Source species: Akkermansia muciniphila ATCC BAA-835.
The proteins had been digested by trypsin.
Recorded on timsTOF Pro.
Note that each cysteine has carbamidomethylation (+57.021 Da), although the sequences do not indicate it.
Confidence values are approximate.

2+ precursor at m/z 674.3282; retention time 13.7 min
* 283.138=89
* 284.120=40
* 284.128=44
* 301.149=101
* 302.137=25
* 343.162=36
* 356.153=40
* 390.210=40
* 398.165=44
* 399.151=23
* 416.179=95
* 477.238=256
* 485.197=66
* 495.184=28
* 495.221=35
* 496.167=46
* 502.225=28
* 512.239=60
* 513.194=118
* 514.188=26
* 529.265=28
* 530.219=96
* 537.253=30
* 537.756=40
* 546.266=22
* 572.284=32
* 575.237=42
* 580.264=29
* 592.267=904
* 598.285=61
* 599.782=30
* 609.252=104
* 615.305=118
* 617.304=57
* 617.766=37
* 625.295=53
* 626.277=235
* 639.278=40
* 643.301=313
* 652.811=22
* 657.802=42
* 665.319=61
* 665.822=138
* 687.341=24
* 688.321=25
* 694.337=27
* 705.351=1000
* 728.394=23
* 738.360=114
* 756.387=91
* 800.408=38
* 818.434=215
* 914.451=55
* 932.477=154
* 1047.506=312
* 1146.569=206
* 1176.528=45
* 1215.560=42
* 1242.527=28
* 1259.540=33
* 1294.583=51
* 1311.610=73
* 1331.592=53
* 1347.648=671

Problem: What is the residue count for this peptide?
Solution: Residue count: 12.

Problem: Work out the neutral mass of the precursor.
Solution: 1346.642 Da = 2 × (m/z − 1.00728).

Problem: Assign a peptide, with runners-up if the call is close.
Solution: NSVDNLLN[Deamidated]STNR - 98%

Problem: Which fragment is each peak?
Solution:
283.14	b(3)-H2O
284.12	b(3)-NH3
301.15	b(3)
343.16	internal-DNL
390.21	y(3)
398.17	b(4)-H2O
399.15	b(4)-NH3
416.18	b(4)
477.24	y(4)
502.23	a(5)
513.19	b(5)-NH3
530.22	b(5)
575.24	y(5)-NH3
592.27	y(5)
615.31	a(6)
617.30	y(11)++
625.30	b(6)-H2O
626.28	b(6)-NH3
643.30	b(6)
665.32	parent-H2O++
687.34	y(6)-H2O
688.32	y(6)-NH3
705.35	y(6)
728.39	a(7)
756.39	b(7)
818.43	y(7)
932.48	y(8)
1047.51	y(9)
1146.57	y(10)
1347.65	parent

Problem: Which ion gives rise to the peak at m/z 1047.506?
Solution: The peak at m/z 1047.506 is the ion y(9), which here means the last 9 residues (DNLLNSTNR), charge 1+.

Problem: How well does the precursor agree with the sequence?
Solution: The error is -0.6 ppm relative to the theoretical m/z of 674.3286.

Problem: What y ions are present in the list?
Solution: y3, y4, y5, y6, y7, y8, y9, y10 and y11.

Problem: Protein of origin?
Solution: Type II and III secretion system protein (Amuc_1098, B2UR39), residues 608 to 619.